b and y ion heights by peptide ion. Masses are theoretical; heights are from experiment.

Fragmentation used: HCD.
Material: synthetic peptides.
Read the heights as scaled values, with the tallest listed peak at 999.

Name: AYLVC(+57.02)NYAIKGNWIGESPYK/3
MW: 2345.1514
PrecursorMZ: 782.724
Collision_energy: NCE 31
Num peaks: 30
147.113 69 y(1)
235.108 999 b(2)
310.176 52 y(2)
348.192 554 b(3)
407.229 340 y(3)
447.260 56 b(4)
494.261 254 y(4)
623.304 39 y(5)
639.828 119 y(11)++
680.325 397 y(6)
696.370 39 y(12)++
721.334 53 b(6)
731.888 79 y(13)++
777.382 20 b(13)++
793.409 158 y(7)
813.420 78 y(14)++
862.435 21 b(15)++
870.441 119 y(15)++
884.397 16 b(7)
950.457 462 y(16)++
979.488 63 y(8)
999.991 299 y(17)++
1056.533 187 y(18)++
1093.531 48 y(9)
1150.553 283 y(10)
1278.648 209 y(11)
1367.678 13 b(12)
1391.732 79 y(12)
1462.769 76 y(13)
1625.832 15 y(14)

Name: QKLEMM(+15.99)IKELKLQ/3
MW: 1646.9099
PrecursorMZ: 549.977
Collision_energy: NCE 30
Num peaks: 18
147.076 815 y(1)
257.161 23 b(2)
260.160 286 y(2)
370.245 53 b(3)
379.742 103 y(6)++
388.255 100 y(3)
436.284 34 y(7)++
501.340 75 y(4)
509.802 119 y(8)++
575.322 477 y(9)++
630.382 289 y(5)
630.838 108 b(10)++
639.843 425 y(10)++
696.385 999 y(11)++
751.428 54 b(12)++
758.477 284 y(6)
760.433 70 y(12)++
871.561 70 y(7)

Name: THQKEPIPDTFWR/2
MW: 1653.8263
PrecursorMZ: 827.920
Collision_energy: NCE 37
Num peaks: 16
175.119 172 y(1)
239.114 959 b(2)
361.198 46 y(2)
367.172 323 b(3)
495.267 39 b(4)
508.267 34 y(3)
609.314 577 y(4)
624.310 42 b(5)
724.341 26 y(5)
777.397 27 y(12)++
821.394 259 y(6)
934.478 43 y(7)
1031.531 999 y(8)
1160.573 218 y(9)
1288.668 287 y(10)
1416.727 130 y(11)

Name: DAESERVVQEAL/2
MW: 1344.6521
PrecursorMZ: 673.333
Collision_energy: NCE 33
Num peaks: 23
132.102 661 y(1)
187.071 587 b(2)
203.139 579 y(2)
316.114 265 b(3)
332.182 65 y(3)
344.648 52 b(6)++
394.183 112 b(7)++
403.146 48 b(4)
443.717 111 b(8)++
460.240 67 y(4)
507.746 274 b(9)++
559.309 25 y(5)
572.267 240 b(10)++
688.290 268 b(6)
787.358 476 b(7)
814.478 74 y(7)
886.427 999 b(8)
943.521 43 y(8)
1014.485 615 b(9)
1030.553 190 y(9)
1143.528 475 b(10)
1159.595 57 y(10)
1214.565 151 b(11)

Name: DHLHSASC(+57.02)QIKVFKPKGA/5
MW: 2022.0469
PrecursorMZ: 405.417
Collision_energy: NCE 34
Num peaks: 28
147.076 102 y(2)
186.616 204 y(4)++
252.122 141 b(4)++
253.093 408 b(2)
275.171 328 y(3)
295.638 177 b(5)++
324.197 15 y(6)++
331.156 122 b(6)++
366.177 290 b(3)
372.224 999 y(4)
374.672 147 b(7)++
437.779 77 y(8)++
454.688 106 b(8)++
500.319 112 y(5)
503.236 138 b(4)
518.717 169 b(9)++
558.350 27 y(10)++
590.268 41 b(5)
638.366 48 y(11)++
647.388 117 y(6)
661.305 50 b(6)
681.882 61 y(12)++
717.400 30 y(13)++
746.456 73 y(7)
748.337 64 b(7)
908.368 30 b(8)
1036.427 58 b(9)
1149.511 33 b(10)

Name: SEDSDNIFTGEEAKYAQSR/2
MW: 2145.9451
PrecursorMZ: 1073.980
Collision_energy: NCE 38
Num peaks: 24
175.119 157 y(1)
217.082 347 b(2)
262.151 188 y(2)
332.109 314 b(3)
390.210 200 y(3)
419.141 90 b(4)
461.247 408 y(4)
534.168 217 b(5)
569.778 24 y(10)++
620.302 69 y(11)++
624.310 581 y(5)
648.211 226 b(6)
693.836 80 y(12)++
752.405 296 y(6)
761.295 174 b(7)
807.400 55 y(14)++
823.442 498 y(7)
908.429 60 y(16)++
952.485 426 y(8)
1081.527 154 y(9)
1138.549 822 y(10)
1239.596 963 y(11)
1386.665 999 y(12)
1499.749 99 y(13)

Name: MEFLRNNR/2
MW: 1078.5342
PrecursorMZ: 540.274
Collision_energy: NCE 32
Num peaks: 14
175.119 374 y(1)
261.090 648 b(2)
280.157 24 y(4)++
289.162 48 y(2)
336.699 59 y(5)++
403.205 198 y(3)
408.159 173 b(3)
410.233 999 y(6)++
474.754 95 y(7)++
559.306 26 y(4)
677.344 66 b(5)
791.387 47 b(6)
819.458 42 y(6)
905.430 217 b(7)

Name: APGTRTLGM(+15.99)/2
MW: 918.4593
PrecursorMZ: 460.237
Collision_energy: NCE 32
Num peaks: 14
166.053 320 y(1)
169.097 96 b(2)
223.075 182 y(2)
226.119 13 b(3)
336.159 12 y(3)
349.203 8 b(7)++
424.718 999 y(8)++
584.315 24 b(6)
593.308 37 y(5)
694.355 118 y(6)
697.399 70 b(7)
751.377 777 y(7)
754.421 107 b(8)
848.429 134 y(8)

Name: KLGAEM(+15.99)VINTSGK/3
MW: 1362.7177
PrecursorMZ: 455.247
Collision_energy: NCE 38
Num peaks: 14
147.113 753 y(1)
204.134 559 y(2)
242.186 140 b(2)
291.166 661 y(3)
323.665 125 b(6)++
370.245 235 b(4)
392.214 500 y(4)
499.287 806 b(5)
506.257 999 y(5)
618.319 86 y(12)++
619.341 613 y(6)
646.323 365 b(6)
718.409 268 y(7)
745.391 188 b(7)

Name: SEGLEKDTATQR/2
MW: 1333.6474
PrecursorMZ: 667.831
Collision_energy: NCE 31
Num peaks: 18
175.119 161 y(1)
217.082 315 b(2)
274.103 597 b(3)
387.187 123 b(4)
410.220 123 y(7)++
474.741 108 y(8)++
475.262 123 y(4)
516.230 109 b(5)
531.283 114 y(9)++
559.794 999 y(10)++
576.310 402 y(5)
624.315 113 y(11)++
691.337 577 y(6)
759.352 131 b(7)
819.432 509 y(7)
931.437 160 b(9)
948.474 694 y(8)
1118.580 140 y(10)

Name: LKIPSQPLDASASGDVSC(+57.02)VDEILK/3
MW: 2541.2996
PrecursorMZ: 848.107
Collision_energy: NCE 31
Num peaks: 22
147.113 260 y(1)
242.186 300 b(2)
260.197 135 y(2)
270.181 87 b(5)++
355.270 256 b(3)
482.244 72 y(8)++
502.324 124 y(4)
617.350 162 y(5)
667.414 184 b(6)
716.419 186 y(6)
740.886 309 b(15)++
790.420 75 b(16)++
876.450 376 y(7)
963.482 999 y(8)
963.485 999 b(19)++
992.578 125 b(9)
1062.550 249 y(9)
1177.577 139 y(10)
1234.598 277 y(11)
1321.630 318 y(12)
1392.667 134 y(13)
1480.764 119 b(15)

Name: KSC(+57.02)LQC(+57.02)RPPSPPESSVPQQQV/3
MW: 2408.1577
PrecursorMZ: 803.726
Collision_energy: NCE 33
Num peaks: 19
118.086 66 y(1)
246.145 206 y(2)
374.203 115 y(3)
376.165 42 b(3)
467.223 69 b(7)++
599.315 507 y(5)
607.792 85 b(10)++
617.308 42 b(5)
656.318 45 b(11)++
769.366 187 b(13)++
812.882 161 b(14)++
856.398 659 b(15)++
896.936 496 y(16)++
905.932 999 b(16)++
933.439 120 b(7)
954.459 33 b(17)++
1018.488 122 b(18)++
1082.517 86 b(19)++
1214.577 103 b(10)

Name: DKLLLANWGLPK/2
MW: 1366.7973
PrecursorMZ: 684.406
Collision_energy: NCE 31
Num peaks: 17
147.113 75 y(1)
244.129 484 b(2)
244.166 909 y(2)
357.213 537 b(3)
357.250 44 y(3)
414.271 138 y(4)
470.297 348 b(4)
583.381 163 b(5)
600.350 116 y(5)
626.892 107 y(11)++
654.419 69 b(6)
714.393 217 y(6)
785.430 712 y(7)
898.515 923 y(8)
954.541 22 b(8)
1011.599 999 y(9)
1124.683 667 y(10)

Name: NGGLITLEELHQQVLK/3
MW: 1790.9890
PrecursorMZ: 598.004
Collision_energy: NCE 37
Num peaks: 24
147.113 555 y(1)
172.072 901 b(2)
229.093 999 b(3)
260.197 414 y(2)
342.177 168 b(4)
359.265 113 y(3)
376.724 55 y(6)++
433.266 105 y(7)++
487.324 109 y(4)
497.788 48 y(8)++
562.309 163 y(9)++
589.314 58 b(11)++
615.382 296 y(5)
618.851 233 y(10)++
669.375 442 y(11)++
717.373 40 b(13)++
725.917 90 y(12)++
752.441 407 y(6)
782.459 38 y(13)++
865.525 240 y(7)
994.568 213 y(8)
1123.611 303 y(9)
1236.695 180 y(10)
1337.742 95 y(11)